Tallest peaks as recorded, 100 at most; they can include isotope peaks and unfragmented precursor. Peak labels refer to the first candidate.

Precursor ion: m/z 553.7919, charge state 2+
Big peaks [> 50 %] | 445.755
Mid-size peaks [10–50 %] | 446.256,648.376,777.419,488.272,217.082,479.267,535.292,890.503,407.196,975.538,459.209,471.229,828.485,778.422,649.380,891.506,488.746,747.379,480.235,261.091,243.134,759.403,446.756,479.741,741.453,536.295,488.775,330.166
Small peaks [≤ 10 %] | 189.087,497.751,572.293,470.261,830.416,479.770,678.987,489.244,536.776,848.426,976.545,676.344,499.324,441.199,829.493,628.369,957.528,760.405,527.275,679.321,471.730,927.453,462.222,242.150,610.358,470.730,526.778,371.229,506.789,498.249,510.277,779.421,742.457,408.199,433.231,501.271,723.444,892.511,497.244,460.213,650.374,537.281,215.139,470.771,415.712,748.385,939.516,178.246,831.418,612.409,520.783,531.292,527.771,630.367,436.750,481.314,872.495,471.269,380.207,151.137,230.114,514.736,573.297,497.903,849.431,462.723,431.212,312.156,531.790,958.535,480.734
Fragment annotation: [(407.196, "y3 +KEM"), (535.292, "y4 +K"), (648.376, "y5 +I"), (777.419, "y6 +E"), (890.503, "y7 +L"), (445.755, "y7^2"), (510.277, "y8^2 +E"), (217.082, "b2 +SE"), (330.166, "b3 +L"), (459.209, "b4 +E"), (572.293, "b5 +I"), (828.485, "b7 +KK"), (957.528, "b8 +E"), (479.267, "b8^2"), (261.091, "y2-H2O"), (630.367, "y5-H2O"), (759.403, "y6-H2O"), (380.207, "y6-H2O^2"), (872.495, "y7-H2O"), (436.750, "y7-H2O^2"), (501.271, "y8-H2O^2"), (312.156, "b3-H2O"), (441.199, "b4-H2O"), (939.516, "b8-H2O"), (470.261, "b8-H2O^2"), (189.087, "a2"), (431.212, "a4"), (215.139, "int EL-CO"), (243.134, "int EL"), (371.229, "int EIK"), (499.324, "int EIKK"), (408.199, "y3+i"), (446.256, "y7^2+i"), (446.756, "y7^2+2i"), (460.213, "b4+i"), (479.770, "b8^2+i"), (536.295, "y4+i"), (573.297, "b5+i"), (649.380, "y5+i"), (760.405, "y6-H2O+i"), (778.422, "y6+i"), (779.421, "y6+2i"), (829.493, "b7+i"), (891.506, "y7+i"), (892.511, "y7+2i"), (958.535, "b8+i")]
Plausible peptides:
* SELEIKKEM (70%)

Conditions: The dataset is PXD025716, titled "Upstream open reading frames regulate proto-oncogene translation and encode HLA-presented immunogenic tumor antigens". The sample was sourced from Homo sapiens. Sample preparation did not include digestion with a protease. Fragmentation was carried out by CID.